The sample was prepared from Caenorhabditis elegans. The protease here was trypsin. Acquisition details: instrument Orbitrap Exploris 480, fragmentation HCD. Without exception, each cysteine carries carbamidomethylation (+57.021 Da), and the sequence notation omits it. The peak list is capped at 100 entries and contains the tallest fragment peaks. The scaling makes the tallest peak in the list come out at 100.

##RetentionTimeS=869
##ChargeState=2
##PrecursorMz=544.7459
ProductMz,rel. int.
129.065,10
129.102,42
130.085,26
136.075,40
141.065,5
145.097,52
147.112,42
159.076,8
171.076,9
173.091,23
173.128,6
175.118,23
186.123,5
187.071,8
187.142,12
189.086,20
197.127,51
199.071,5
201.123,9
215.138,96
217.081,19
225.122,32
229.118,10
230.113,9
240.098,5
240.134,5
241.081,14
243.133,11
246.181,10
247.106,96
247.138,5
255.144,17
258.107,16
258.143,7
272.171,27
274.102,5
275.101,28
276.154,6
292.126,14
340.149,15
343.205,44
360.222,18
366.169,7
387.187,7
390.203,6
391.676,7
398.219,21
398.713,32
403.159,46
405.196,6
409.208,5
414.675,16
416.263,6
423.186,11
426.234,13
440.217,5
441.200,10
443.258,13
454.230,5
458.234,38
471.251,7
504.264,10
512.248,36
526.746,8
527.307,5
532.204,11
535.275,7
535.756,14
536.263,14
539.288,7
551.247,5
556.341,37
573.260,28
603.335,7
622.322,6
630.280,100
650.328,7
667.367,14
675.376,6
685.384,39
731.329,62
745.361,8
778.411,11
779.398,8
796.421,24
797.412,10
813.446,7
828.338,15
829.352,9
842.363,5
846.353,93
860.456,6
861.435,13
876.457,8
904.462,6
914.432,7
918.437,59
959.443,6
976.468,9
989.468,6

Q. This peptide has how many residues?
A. 10 residues long.

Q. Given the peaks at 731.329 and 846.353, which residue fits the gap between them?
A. The gap equals 115.024 and corresponds to aspartate (D), which has a residue mass of 115.027.

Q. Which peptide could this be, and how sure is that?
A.
* ELDTGDDAPR	0.99

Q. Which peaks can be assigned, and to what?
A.
y1	175.12
a2	215.14
b2-H2O	225.12
b2	243.13
y2-NH3	255.14
y2	272.17
int DTG	274.10
b3-H2O	340.15
y3	343.21
y7++	366.17
int LDTG	387.19
y8-H2O++	414.68
y4-H2O	440.22
b4-H2O	441.20
y4	458.23
y5	573.26
y6	630.28
y7	731.33
y8-H2O	828.34
y8	846.35
y9	959.44

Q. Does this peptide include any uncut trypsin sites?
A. No.

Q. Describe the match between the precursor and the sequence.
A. The deviation from the calculated m/z of 544.7464 is -0.9 ppm.